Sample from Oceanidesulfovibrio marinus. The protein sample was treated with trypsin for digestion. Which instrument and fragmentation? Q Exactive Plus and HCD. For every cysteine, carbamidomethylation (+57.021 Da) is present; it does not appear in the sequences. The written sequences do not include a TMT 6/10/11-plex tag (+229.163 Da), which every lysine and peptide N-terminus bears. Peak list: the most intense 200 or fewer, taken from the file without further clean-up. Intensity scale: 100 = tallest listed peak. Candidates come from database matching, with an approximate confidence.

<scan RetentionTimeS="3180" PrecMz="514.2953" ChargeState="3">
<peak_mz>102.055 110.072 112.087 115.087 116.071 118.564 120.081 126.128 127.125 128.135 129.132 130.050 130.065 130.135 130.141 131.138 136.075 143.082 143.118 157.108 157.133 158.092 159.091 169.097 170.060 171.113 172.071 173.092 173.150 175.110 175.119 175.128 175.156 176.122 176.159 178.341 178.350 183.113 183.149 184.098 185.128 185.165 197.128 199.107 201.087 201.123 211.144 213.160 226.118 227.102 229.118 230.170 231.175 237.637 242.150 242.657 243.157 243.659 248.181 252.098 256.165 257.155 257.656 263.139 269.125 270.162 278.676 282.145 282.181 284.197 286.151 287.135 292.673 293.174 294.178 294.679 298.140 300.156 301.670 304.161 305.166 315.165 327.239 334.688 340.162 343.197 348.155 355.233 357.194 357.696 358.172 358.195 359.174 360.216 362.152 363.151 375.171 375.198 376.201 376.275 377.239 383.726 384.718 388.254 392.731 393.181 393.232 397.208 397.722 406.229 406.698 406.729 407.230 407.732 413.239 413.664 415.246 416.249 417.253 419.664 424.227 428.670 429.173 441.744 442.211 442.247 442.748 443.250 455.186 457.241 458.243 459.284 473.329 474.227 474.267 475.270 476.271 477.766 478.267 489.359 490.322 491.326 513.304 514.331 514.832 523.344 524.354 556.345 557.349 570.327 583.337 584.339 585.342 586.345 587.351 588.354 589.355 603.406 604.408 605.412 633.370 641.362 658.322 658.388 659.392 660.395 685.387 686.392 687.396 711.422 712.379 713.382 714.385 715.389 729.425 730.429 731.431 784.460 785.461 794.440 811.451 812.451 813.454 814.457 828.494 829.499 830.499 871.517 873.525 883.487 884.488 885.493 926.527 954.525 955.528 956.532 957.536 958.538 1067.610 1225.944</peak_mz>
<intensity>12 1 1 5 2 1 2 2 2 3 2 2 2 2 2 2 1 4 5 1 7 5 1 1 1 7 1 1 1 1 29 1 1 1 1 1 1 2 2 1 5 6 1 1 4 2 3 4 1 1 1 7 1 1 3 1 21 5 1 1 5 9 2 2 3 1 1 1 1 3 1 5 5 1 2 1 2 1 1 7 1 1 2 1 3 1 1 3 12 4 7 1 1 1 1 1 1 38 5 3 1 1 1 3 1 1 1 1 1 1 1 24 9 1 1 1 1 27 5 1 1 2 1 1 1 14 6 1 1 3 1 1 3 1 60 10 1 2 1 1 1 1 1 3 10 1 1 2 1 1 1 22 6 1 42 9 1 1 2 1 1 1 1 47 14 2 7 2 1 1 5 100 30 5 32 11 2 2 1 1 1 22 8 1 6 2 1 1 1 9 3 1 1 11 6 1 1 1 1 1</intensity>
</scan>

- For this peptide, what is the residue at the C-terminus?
  R, that is, arginine.

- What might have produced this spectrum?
  WPAEVAALVAER
Posterior probability: 99%

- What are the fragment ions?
  102.055 -> E immonium, 112.087 -> R-NH3 immonium, 115.087 -> int. AA-CO, 126.128 -> tag reporter, 127.125 -> tag reporter, 128.135 -> tag reporter, 129.132 -> tag reporter, 130.135 -> tag reporter, 130.141 -> tag reporter, 131.138 -> tag reporter, 143.082 -> int. AA, 143.118 -> int. VA-CO, 157.108 -> y1-H2O, 157.133 -> int. AL-CO, 158.092 -> y1-NH3, 159.091 -> W immonium, 169.097 -> int. PA, 171.113 -> int. VA, 173.092 -> int. AE-CO, 175.119 -> y1, 176.122 -> y1 M+1, 185.128 -> int. AL, 185.165 -> int. LV-CO, 201.087 -> int. AE, 201.123 -> int. EV-CO, 213.160 -> int. LV, 229.118 -> int. EV, 230.170 -> intact tag, 231.175 -> intact tag M+1, 237.637 -> y4^2, 242.150 -> int. VAA, 256.165 -> int. AAL, 282.145 -> int. AEV-H2O, 284.197 -> int. ALV, 286.151 -> y2-H2O, 287.135 -> y2-NH3, 294.178 -> y5^2, 294.679 -> y5^2 M+1, 298.140 -> int. PAE, 300.156 -> int. AEV, 304.161 -> y2, 305.166 -> y2 M+1, 355.233 -> int. VAAL, 358.172 -> y3-NH3, 359.174 -> y3-NH3 M+1, 375.198 -> y3, 376.201 -> y3 M+1, 388.254 -> a1, 397.208 -> int. PAEV, 413.239 -> int. LVAE, 416.249 -> b1, 417.253 -> b1 M+1, 457.241 -> y4-NH3, 458.243 -> y4-NH3 M+1, 474.267 -> y4, 475.270 -> y4 M+1, 476.271 -> y4 M+2, 556.345 -> a3, 557.349 -> a3 M+1, 570.327 -> y5-NH3, 584.339 -> b3, 585.342 -> b3 M+1, 586.345 -> b3 M+2, 587.351 -> y5, 588.354 -> y5 M+1, 589.355 -> y5 M+2, 641.362 -> y6-NH3, 658.388 -> y6, 659.392 -> y6 M+1, 660.395 -> y6 M+2, 685.387 -> a4, 686.392 -> a4 M+1, 687.396 -> a4 M+2, 711.422 -> y7-H2O, 713.382 -> b4, 714.385 -> b4 M+1, 715.389 -> b4 M+2, 729.425 -> y7, 730.429 -> y7 M+1, 731.431 -> y7 M+2, 784.460 -> a5, 785.461 -> a5 M+1, 794.440 -> b5-H2O, 812.451 -> b5, 813.454 -> b5 M+1, 814.457 -> b5 M+2, 828.494 -> y8, 829.499 -> y8 M+1, 830.499 -> y8 M+2, 883.487 -> b6, 884.488 -> b6 M+1, 885.493 -> b6 M+2, 926.527 -> a7, 954.525 -> b7, 955.528 -> b7 M+1, 956.532 -> b7 M+2, 957.536 -> y9, 958.538 -> y9 M+1, 1067.610 -> b8

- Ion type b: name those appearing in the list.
  b1, b3, b4, b5, b6, b7 and b8.

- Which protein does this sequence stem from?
  cysteine synthase (E8L03_09290, A0ABX6NFW0), residues 719 to 730; it is shared, with other genes numbering 1.

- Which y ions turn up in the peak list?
  y1, y2, y3, y4, y5, y6, y7, y8 and y9.

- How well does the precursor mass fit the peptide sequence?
  Theory gives m/z 514.2943; the error is then +1.8 ppm.